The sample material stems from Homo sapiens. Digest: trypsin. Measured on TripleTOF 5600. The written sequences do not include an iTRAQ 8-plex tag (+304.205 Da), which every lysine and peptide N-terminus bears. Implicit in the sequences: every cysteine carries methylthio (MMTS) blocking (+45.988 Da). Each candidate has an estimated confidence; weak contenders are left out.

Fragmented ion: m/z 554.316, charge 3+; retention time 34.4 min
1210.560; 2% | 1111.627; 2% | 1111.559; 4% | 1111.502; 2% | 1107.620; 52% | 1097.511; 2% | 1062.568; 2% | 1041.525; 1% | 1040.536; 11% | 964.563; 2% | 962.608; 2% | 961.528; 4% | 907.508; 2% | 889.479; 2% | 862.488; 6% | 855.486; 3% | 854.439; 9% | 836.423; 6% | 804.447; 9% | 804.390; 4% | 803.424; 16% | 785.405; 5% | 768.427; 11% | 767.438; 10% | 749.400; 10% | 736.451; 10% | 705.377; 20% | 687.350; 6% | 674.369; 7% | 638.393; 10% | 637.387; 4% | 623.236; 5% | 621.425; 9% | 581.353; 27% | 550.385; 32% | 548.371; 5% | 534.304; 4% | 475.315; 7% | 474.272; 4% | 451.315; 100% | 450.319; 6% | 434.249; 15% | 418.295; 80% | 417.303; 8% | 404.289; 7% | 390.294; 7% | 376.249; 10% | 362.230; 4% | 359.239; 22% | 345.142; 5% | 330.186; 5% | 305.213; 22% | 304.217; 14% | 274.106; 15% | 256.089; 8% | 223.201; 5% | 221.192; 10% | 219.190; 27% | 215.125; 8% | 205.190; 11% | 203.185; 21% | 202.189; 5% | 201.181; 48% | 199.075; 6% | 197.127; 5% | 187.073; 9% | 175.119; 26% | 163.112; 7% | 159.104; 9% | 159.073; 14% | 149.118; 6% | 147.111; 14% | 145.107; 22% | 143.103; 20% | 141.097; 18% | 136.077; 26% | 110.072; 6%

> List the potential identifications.
IYGESADAVK
Confidence in the match: 99%
Other candidates: none

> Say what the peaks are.
- 136.077: imm Y
- 274.106: GES internal
- 305.213: intact tag
- 345.142: GESA internal
- 390.294: a(1)
- 418.295: b(1)
- 451.315: y(1)
- 550.385: y(2)
- 581.353: b(2)
- 621.425: y(3)
- 638.393: b(3)
- 736.451: y(4)
- 749.400: b(4)-H2O
- 767.438: b(4)
- 1040.536: b(7)
- 1062.568: y(8)-H2O
- 1111.559: b(8)

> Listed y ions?
y1, y2, y3 and y4.

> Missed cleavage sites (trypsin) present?
There are none.